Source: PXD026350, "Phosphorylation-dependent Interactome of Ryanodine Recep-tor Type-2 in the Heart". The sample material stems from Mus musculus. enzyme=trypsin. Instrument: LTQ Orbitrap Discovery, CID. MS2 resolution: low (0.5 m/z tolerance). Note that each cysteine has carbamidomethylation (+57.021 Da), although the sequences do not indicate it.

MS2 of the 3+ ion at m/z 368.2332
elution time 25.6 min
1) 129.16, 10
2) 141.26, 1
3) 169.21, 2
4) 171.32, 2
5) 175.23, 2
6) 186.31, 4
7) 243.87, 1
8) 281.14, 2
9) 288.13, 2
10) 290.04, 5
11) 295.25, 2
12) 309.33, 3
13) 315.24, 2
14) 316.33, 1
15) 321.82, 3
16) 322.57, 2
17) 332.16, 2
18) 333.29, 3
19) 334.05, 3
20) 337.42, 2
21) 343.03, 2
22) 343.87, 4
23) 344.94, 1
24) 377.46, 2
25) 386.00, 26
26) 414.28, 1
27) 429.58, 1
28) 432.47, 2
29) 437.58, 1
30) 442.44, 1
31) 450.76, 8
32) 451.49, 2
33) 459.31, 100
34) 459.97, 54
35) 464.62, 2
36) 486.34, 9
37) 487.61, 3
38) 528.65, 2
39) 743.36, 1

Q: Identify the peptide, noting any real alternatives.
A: GKFKRPTLR, very high, 99%

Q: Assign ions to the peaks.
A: 288.13 = y2 | 486.34 = y4 | 321.82 = y5(2+) | 386.00 = y6(2+) | 459.31 = y7(2+) | 186.31 = b2 | 333.29 = b3 | 309.33 = b5(2+) | 169.21 = b2-NH3 | 450.76 = y7-H2O(2+) or y7-NH3(2+)

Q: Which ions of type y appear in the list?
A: y2, y4, y5, y6 and y7.

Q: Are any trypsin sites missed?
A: The peptide has 2, after K2 and K4.

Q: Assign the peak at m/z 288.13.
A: The peak at m/z 288.13 is the ion y2, which here means the last 2 residues (LR), charge 1+.